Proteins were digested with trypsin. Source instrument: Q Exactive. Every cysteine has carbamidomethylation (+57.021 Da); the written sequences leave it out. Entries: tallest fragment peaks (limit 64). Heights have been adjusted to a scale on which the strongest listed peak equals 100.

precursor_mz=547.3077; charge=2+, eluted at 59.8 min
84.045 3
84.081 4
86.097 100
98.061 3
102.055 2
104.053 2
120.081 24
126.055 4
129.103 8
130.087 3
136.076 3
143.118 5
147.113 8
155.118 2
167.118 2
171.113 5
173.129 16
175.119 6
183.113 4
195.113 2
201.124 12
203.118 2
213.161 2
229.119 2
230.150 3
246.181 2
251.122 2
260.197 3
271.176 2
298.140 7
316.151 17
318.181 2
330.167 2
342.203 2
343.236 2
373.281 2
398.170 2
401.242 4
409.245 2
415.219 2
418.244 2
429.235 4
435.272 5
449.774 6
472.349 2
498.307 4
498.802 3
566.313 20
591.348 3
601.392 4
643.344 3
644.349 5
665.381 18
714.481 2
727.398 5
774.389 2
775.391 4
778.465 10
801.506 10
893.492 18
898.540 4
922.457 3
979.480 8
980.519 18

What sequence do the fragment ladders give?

The precursor has m/z 547.3077 and charge 2+, which gives a neutral mass of 1092.601 Da.

With water plus a proton (19.018) as the starting point, the y ladder from the C-terminus reads:
y1 175.119: +156.101 = R
y3 435.272: +260.153 = maybe F + L/I; order not shown
y4 566.313: +131.041 = M
y5 665.381: +99.068 = V
y6 778.465: +113.084 = L/I
y7 893.492: +115.027 = D
y8 980.519: +87.027 = S
End of the y ladder to MH+: 113.09 = L/I

The b ions, taken from the N-terminus, build up from a proton (1.007):
b2 201.124: +200.117 = maybe L/I + S, or T + V; order not shown
b3 316.151: +115.027 = D
b4 429.235: +113.084 = L/I

The steps fix LSDLVM<260.153>R, where a mass stands for residues that they leave open. I and L are not distinguished.

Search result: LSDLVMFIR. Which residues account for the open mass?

Gap 260.153 -> FI (260.152)
Its calculated mass is 1092.600 Da, and the precursor gives 1092.601.

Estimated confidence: confident, 99%
Annotation:
m/z 86.10: L/I immonium
m/z 104.05: M immonium
m/z 120.08: F immonium
m/z 173.13: a2
m/z 175.12: y1
m/z 183.11: b2-H2O
m/z 201.12: b2
m/z 213.16: internal LV
m/z 229.12: internal DL
m/z 271.18: y2-NH3
m/z 298.14: b3-H2O
m/z 316.15: b3
m/z 401.24: a4
m/z 415.22: internal SDLV
m/z 418.24: y3-NH3
m/z 429.24: b4
m/z 435.27: y3
m/z 566.31: y4
m/z 665.38: y5
m/z 778.47: y6
m/z 893.49: y7
m/z 980.52: y8
Looks chimeric with: LGFMSFYVK (2+, m/z 546.28): y1 147.11, b2 171.11, y2 246.18, b3 318.18, y3 409.25, y5 643.34, y6 774.39